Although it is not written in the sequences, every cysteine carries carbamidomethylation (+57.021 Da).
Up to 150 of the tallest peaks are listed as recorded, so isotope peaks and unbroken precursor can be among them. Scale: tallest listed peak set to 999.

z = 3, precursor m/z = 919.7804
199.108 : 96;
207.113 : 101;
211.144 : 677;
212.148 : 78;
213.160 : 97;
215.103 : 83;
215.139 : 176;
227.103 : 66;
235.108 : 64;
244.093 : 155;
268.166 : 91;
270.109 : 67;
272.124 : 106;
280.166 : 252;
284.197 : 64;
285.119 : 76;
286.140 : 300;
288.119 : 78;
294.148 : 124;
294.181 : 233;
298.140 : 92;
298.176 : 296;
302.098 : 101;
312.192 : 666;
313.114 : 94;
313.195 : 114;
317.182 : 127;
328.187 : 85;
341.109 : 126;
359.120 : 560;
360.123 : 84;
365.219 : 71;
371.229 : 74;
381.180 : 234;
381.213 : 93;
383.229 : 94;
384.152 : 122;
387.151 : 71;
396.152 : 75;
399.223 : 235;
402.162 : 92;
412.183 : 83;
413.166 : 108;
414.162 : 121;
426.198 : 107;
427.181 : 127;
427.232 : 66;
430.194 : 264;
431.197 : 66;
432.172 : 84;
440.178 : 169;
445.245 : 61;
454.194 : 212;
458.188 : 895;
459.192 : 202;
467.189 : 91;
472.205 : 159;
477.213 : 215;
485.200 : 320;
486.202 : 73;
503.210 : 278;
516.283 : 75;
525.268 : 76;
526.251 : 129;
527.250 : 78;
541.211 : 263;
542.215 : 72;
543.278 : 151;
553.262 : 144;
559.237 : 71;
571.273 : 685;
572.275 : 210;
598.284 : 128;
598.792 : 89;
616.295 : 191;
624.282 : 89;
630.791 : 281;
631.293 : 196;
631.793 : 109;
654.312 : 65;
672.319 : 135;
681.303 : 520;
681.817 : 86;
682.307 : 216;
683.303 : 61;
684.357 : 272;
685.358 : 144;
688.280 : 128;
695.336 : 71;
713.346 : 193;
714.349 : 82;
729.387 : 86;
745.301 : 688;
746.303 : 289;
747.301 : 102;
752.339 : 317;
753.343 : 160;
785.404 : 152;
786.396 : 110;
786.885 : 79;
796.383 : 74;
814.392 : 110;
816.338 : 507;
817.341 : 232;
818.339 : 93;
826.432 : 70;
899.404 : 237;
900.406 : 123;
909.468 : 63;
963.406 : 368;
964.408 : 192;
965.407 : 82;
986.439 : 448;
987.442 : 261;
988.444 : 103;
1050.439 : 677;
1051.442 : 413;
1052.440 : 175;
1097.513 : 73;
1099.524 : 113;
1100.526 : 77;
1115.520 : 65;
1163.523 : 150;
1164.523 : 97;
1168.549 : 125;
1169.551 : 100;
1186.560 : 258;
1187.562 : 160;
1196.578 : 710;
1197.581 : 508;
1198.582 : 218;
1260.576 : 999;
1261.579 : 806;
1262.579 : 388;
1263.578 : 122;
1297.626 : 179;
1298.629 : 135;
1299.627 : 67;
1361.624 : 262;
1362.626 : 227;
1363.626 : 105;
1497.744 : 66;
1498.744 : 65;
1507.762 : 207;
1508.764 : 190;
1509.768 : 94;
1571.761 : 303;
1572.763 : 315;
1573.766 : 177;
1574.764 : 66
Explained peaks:
- y2 +M[Oxidation]K, 294.148
- y3 +S, 381.180
- y4 +C, 541.211
- y5 +F, 688.280
- y6 +G, 745.301
- y7 +A, 816.338
- y8 +F, 963.406
- y9 +S, 1050.439
- y10 +L, 1163.523
- y11 +P, 1260.576
- y11++, 630.791
- y12 +T, 1361.624
- y14 +PI, 1571.761
- b3 +GDA, 244.093
- b4 +D, 359.120
- b5 +V, 458.188
- b6 +I, 571.273
- b7 +I, 684.357
- b8 +T, 785.404
- b12, 1115.520
- b13 +A, 1186.560
- b16 +PIT, 1497.744
- y3-CH4SO, 317.182
- y4-CH4SO, 477.213
- y5-CH4SO, 624.282
- y6-CH4SO, 681.303
- y7-CH4SO, 752.339
- y8-CH4SO, 899.404
- y9-CH4SO, 986.439
- y10-CH4SO, 1099.524
- y11-CH4SO, 1196.578
- y11-CH4SO++, 598.792
- y12-CH4SO, 1297.626
- y14-CH4SO, 1507.762
- b4-H2O, 341.109
- b5-H2O, 440.178
- b6-H2O, 553.262
- b12-H2O, 1097.513
- b13-H2O, 1168.549
- a5, 430.194
- a6, 543.278
- int. TP, 199.108
- int. SF-CO, 207.113
- int. PI, 211.144
- int. VI, 213.160
- int. DV, 215.103
- int. IT, 215.139
- int. SF, 235.108
- int. SEA-H2O, 270.109
- int. PLS-H2O, 280.166
- int. ADV, 286.140
- int. SEA, 288.119
- int. PIT-H2O, 294.181
- int. EAP, 298.140
- int. PLS, 298.176
- int. DAD, 302.098
- int. PIT, 312.192
- int. DVI, 328.187
- int. APIT, 383.229
- int. ADVI, 399.223
- int. PLSF, 445.245
- int. PLSFA, 516.283
- int. PI isotope, 212.148
- int. PIT isotope, 313.195
- b4 isotope, 360.123
- a5 isotope, 431.197
- b5 isotope, 459.192
- y4 isotope, 542.215
- b6 isotope, 572.275
- y11++ isotope, 631.293
- y11++ 2nd isotope, 631.793
- y6-CH4SO isotope, 682.307
- b7 isotope, 685.358
- y6 isotope, 746.303
- y6 2nd isotope, 747.301
- y7-CH4SO isotope, 753.343
- y7 isotope, 817.341
- y7 2nd isotope, 818.339
- y8-CH4SO isotope, 900.406
- y8 isotope, 964.408
- y8 2nd isotope, 965.407
- y9-CH4SO isotope, 987.442
- y9-CH4SO 2nd isotope, 988.444
- y9 isotope, 1051.442
- y9 2nd isotope, 1052.440
- y10-CH4SO isotope, 1100.526
- y10 isotope, 1164.523
- b13-H2O isotope, 1169.551
- b13 isotope, 1187.562
- y11-CH4SO isotope, 1197.581
- y11-CH4SO 2nd isotope, 1198.582
- y11 isotope, 1261.579
- y11 2nd isotope, 1262.579
- y11 3rd isotope, 1263.578
- y12-CH4SO isotope, 1298.629
- y12-CH4SO 2nd isotope, 1299.627
- y12 isotope, 1362.626
- y12 2nd isotope, 1363.626
- b16 isotope, 1498.744
- y14-CH4SO isotope, 1508.764
- y14-CH4SO 2nd isotope, 1509.768
- y14 isotope, 1572.763
- y14 2nd isotope, 1573.766
- y14 3rd isotope, 1574.764
Possible peptides:
- GDADVIITGGSEAPITPLSFAGFCSM[Oxidation]K: high, 99%
PTMs: oxidation on M26
Molecular formula: C120H189N29O41S2
Calculated monoisotopic mass: 2756.3037 Da
Intensity explained: 83%
Backbone bonds with an ion: 19 of 26
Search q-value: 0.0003
Source protein: 3-oxoacyl-[acyl-carrier-protein] synthase 2 (Cthe_0932, A3DDY7)
Position in protein: 180-206
Organism: Acetivibrio thermocellus
Neutral mass: 2756.319 Da
Stretches of unproven order: G1-A3, G9-E12, P14-I15, M26-K27

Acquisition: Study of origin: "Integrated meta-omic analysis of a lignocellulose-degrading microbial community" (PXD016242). Sample details: organism: SEM1b microbial consortium (Ruminiclostridium thermocellum, Coprothermobacter proteolyticus, Methanothermobacter thermautotrophicus and others); material: cells from culture; medium: spruce cellulose medium; time: 23 h. Digested with trypsin. The instrument in this experiment was Q Exactive; ions were fragmented by HCD.